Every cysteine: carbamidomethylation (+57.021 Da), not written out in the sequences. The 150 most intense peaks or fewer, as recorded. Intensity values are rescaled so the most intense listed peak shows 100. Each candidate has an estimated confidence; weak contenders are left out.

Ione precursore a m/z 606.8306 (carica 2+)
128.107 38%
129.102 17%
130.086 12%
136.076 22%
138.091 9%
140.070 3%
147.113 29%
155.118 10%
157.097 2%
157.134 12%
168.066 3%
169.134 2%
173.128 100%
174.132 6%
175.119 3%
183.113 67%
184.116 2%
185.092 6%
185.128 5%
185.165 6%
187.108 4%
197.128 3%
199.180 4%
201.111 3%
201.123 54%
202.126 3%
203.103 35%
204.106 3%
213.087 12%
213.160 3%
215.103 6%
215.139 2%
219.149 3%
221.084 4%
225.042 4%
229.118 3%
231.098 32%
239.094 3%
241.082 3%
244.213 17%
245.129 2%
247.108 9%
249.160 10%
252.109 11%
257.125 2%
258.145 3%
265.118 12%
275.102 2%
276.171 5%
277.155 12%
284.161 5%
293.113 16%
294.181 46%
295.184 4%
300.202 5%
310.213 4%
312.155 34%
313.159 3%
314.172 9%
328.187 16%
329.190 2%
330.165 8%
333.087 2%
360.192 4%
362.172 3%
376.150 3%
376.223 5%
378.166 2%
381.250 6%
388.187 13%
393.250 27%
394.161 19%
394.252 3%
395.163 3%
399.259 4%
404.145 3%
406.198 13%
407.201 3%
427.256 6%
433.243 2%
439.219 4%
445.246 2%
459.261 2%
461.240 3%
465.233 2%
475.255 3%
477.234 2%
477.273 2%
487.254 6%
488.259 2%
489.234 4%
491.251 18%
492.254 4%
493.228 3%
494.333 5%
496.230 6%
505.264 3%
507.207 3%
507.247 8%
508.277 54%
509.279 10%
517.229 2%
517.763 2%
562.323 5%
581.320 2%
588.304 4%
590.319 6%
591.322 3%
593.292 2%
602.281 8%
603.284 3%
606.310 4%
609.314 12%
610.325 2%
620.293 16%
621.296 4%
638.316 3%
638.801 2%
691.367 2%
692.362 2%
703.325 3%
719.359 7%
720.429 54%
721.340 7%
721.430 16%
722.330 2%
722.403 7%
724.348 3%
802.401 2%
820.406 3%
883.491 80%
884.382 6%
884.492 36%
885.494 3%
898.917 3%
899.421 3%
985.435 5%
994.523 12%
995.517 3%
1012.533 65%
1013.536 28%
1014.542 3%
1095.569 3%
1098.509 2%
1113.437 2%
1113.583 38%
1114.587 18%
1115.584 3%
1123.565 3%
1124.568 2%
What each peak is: y1 = 147.113, y2 = 294.181, y3 = 393.250, y4 = 508.277, y6 = 720.429, y7 = 883.491, y8 = 1012.533, y9 = 1113.583, b2 = 201.123, b3 = 330.165, b4 = 493.228, b7 = 820.406, y1-H2O = 129.102, y1-NH3 = 130.086, y2-H2O = 276.171, y2-NH3 = 277.155, y3-NH3 = 376.223, y4-NH3 = 491.251, y5-NH3 = 590.319, y7-H2O 2+ = 433.243, y8-H2O = 994.523, y9-H2O = 1095.569, b2-H2O = 183.113, b3-H2O = 312.155, b5-H2O = 588.304, b7-H2O = 802.401, a2 = 173.128, a4 = 465.233, internal LV-CO = 185.165, internal VD-CO = 187.108, internal TE-CO = 203.103, internal TE-H2O = 213.087, internal LV = 213.160, internal VD = 215.103, internal TE = 231.098, internal EY-CO = 265.118, internal EY-H2O = 275.102, internal EY = 293.113, internal VDV = 314.172, internal LVD = 328.187, internal DVF = 362.172, internal TEY-H2O = 376.150, internal EYL-H2O = 388.187, internal TEY = 394.161, internal EYL = 406.198, internal LVDV = 427.256, internal VDVF = 461.240, internal EYLV = 505.264, internal TEYL = 507.247, imm(Y) = 136.076, a2 isotope = 174.132, b2-H2O isotope = 184.116, b2 isotope = 202.126, internal TE-CO isotope = 204.106, y2 isotope = 295.184, b3-H2O isotope = 313.159, internal LVD isotope = 329.190, y3 isotope = 394.252, internal TEY isotope = 395.163, internal EYL isotope = 407.201, y4-NH3 isotope = 492.254, y4 isotope = 509.279, y5-NH3 isotope = 591.322, y6 isotope = 721.430, y7 isotope = 884.492, y7 2nd isotope = 885.494, y8 isotope = 1013.536, y8 2nd isotope = 1014.542, y9 isotope = 1114.587, y9 2nd isotope = 1115.584
Peptide: VTEYLVDVFK (firm)
Modifications: none
Calculated mass: 1211.6438 Da
Precursor error: +2.4 ppm
Explained intensity: 75%
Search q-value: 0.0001
Source protein: Endoplasmic reticulum chaperone BIP (EHI_199590, C4M770)
Protein positions: 261-270
Species: Entamoeba histolytica
Stretches of unproven order: L5-V6
Likely interfering peptide: HNPFLILTCDGLYEK (3+), giving b2 = 252.109, y3 = 439.219, b4 = 496.230, b5 = 609.314, b6 = 722.403, y6 = 724.348, y7 = 884.382, y8 = 985.435, y9 = 1098.509

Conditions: The sample was sourced from Entamoeba histolytica HM-1:IMSS. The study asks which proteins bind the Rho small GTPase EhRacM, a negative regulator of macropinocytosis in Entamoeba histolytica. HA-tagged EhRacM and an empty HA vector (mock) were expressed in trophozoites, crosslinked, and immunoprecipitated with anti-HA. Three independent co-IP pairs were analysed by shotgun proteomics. Proteolysis was carried out with trypsin. Spectrometer: Orbitrap Fusion Lumos.